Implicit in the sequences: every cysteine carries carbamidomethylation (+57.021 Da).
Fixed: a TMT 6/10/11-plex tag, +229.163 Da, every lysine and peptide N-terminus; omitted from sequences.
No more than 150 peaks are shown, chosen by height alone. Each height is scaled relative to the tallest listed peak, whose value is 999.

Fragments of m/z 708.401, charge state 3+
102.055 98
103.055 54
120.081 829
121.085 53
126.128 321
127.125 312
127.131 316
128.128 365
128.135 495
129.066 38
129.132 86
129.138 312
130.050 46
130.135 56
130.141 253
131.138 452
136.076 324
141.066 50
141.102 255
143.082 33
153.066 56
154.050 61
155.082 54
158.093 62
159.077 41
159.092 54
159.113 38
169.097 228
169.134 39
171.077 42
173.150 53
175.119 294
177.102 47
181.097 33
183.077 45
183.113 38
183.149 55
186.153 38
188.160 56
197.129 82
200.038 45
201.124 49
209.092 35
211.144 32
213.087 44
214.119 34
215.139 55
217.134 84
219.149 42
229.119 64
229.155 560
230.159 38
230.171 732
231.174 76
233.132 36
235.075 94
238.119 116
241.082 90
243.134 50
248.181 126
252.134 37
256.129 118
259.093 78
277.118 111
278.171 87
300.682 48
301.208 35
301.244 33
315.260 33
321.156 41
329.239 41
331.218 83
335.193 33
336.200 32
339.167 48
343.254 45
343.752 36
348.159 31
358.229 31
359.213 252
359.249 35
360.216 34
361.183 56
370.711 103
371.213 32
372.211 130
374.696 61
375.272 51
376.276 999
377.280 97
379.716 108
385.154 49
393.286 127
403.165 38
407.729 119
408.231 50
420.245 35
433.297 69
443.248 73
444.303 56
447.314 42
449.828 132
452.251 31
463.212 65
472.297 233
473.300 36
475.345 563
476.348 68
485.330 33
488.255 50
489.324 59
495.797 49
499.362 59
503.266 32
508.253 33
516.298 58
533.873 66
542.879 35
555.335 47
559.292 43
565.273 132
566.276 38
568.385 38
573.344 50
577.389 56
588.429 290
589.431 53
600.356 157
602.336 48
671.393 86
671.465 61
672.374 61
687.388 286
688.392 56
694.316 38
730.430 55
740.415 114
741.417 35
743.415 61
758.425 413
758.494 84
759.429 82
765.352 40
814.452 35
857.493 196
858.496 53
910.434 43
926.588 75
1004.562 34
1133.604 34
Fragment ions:
376.276  y1
120.081  immonium F
230.171  intact tag
475.345  y2
128.135  tag reporter
131.138  tag reporter
758.425  b5
128.128  tag reporter
126.128  tag reporter
127.131  tag reporter
129.138  tag reporter
127.125  tag reporter
588.429  y3
687.388  b4
130.141  tag reporter
359.213  b1
472.297  b2
857.493  b6
256.129  int. PAS
238.119  int. PAS-H2O
740.415  b5-H2O
102.055  immonium E
377.280  y1+i
129.132  tag reporter
758.494  y5-CH4SO
331.218  a1
759.429  b5+i
231.174  intact tag+i
926.588  y7-CH4SO
476.348  y2+i
671.465  y4-CH4SO
130.135  tag reporter
444.303  a2
688.392  b4+i
730.430  a5
121.085  immonium F+i
858.496  b6+i
589.431  y3+i
573.344  b3
495.797  y7^2
555.335  b3-H2O
403.165  int. PASM[Oxidation]
473.300  b2+i
741.417  b5-H2O+i
359.249  y1-NH3
1133.604  b8
360.216  b1+i
1004.562  b7
348.159  int. SM[Oxidation]L
Peptide: EITNAVFEPASM[Oxidation]LVK, probability 0.98
Modified residues: oxidation on M12; Matched intensity: 57%; Bonds covered: 11 of 14; Measured neutral mass: 2122.181 Da

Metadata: The biological source of the sample is Emiliania huxleyi. Protease used: trypsin. Tandem mass spectra were obtained on Q Exactive HF by means of HCD fragmentation.